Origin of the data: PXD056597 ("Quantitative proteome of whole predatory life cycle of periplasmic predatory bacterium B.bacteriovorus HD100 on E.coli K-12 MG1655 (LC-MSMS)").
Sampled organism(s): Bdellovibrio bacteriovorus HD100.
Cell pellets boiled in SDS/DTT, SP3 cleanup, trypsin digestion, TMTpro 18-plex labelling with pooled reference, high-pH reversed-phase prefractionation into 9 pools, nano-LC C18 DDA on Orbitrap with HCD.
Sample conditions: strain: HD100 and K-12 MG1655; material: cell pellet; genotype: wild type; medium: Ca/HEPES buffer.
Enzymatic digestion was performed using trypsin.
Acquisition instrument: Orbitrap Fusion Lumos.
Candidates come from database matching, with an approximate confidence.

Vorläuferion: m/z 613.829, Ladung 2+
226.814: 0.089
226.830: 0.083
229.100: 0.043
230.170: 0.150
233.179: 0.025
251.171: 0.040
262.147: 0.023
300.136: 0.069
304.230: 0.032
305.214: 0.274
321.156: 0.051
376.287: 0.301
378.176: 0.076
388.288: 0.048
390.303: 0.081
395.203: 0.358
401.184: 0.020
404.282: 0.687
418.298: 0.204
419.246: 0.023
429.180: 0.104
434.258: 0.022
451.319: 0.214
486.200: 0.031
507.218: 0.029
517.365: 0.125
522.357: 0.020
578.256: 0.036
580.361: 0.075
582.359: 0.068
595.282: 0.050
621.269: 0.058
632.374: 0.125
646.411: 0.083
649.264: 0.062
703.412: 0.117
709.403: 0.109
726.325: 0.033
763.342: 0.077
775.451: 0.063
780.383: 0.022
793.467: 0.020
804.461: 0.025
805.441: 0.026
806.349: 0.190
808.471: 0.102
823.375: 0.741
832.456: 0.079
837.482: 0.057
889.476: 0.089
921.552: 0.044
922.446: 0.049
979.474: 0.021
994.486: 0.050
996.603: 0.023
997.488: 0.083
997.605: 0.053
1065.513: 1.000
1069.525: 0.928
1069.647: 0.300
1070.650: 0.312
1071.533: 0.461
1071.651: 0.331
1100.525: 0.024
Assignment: [TMTpro]-VPMAEGYR
Posterior probability: 0.99
PTMs: a TMTpro tag on the N-terminus
Elemental formula: C48[13C]7H88N12[15N]2O15S
Backbone bonds with an ion: 6 of 7
Protein's organism: Bdellovibrio bacteriovorus
Order not shown by the fragments: Y7-R8
Peak labels: 300.14 is internal PMA, 305.21 is tag ion, 321.16 is y2-NH3, 376.29 is a1, 378.18 is y3-NH3, 395.20 is y3, 404.28 is b1, 429.18 is internal PMAE, 486.20 is internal PMAEG, 507.22 is y4-NH3, 578.26 is y5-NH3, 595.28 is y5, 632.37 is b3, 649.26 is internal PMAEGY, 703.41 is b4, 726.33 is y6, 804.46 is a5, 806.35 is y7-NH3, 823.38 is y7, 832.46 is b5, 889.48 is b6